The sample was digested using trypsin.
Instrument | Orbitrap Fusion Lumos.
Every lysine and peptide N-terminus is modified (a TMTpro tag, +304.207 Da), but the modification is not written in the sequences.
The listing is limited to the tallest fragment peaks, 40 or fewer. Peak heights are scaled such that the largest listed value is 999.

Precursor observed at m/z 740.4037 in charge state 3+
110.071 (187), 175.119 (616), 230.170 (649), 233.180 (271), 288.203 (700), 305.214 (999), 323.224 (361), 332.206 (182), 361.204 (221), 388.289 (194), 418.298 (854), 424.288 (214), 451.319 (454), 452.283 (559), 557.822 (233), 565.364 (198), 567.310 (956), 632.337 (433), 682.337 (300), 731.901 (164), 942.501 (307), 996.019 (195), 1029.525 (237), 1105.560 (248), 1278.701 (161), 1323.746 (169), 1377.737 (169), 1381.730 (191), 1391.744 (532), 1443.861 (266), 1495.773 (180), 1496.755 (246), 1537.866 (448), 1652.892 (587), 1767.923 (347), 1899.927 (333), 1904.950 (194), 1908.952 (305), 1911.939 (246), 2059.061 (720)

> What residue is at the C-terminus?
Arginine (R).

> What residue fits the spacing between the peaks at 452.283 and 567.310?
Gap of 115.027 observed, consistent with residue mass 115.027 for asparagine (N) with deamidation.

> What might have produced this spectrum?
FN(deam)DKYNPVGASELR (99%)

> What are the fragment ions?
y1	175.119
y2	288.203
cleaved tag	305.214
a1	424.288
b1	452.283
b4^2	557.822
b2	567.310
y6	632.337
b3	682.337
y9	942.501
y10	1105.560
b6	1391.744
y11	1537.866
y12	1652.892
y13	1767.923

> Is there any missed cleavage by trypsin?
1 skipped, after K4.

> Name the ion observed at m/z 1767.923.
The peak at m/z 1767.923 belongs to y13, i.e. the last 13 residues (NDKYNPVGASELR), charge 1+.

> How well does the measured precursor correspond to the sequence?
Calculated m/z 740.4033 implies an error of +0.6 ppm.

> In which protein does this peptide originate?
AMP deaminase 1 (Ampd1, Q3V1D3), residues 373 to 386.